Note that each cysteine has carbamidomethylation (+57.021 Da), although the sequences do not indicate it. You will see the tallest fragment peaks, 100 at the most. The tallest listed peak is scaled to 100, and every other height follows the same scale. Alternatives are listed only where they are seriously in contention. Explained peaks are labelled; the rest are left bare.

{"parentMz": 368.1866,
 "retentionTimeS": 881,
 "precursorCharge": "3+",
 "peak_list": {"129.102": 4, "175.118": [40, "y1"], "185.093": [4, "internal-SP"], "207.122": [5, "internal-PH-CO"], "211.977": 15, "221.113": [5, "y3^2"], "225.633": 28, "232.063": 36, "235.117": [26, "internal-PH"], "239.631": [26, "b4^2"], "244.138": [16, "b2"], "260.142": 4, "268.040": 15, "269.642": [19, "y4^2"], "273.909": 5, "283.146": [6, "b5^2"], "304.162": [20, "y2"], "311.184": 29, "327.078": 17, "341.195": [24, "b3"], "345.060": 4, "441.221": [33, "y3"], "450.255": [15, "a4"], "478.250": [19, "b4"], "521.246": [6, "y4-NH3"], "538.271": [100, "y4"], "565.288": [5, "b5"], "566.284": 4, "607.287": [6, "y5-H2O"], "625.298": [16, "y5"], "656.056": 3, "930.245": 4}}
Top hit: RSPHSPHER
Match confidence: 0.99
Mods: none
Formula: C45H71N19O14
Calculated mass: 1101.5428 Da
Precursor error: -4.4 ppm
Share of listed intensity explained: 70%
Bond coverage: 7 of 8
Species: Rattus norvegicus
Observed mass: 1101.538 Da
Order not shown by the fragments: R1-S2

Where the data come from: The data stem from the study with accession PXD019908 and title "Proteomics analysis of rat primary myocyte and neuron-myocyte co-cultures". Sample species: Rattus norvegicus. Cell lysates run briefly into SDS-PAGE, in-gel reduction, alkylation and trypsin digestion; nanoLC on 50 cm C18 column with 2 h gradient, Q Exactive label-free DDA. Protease used: trypsin. The spectra were recorded on Q Exactive.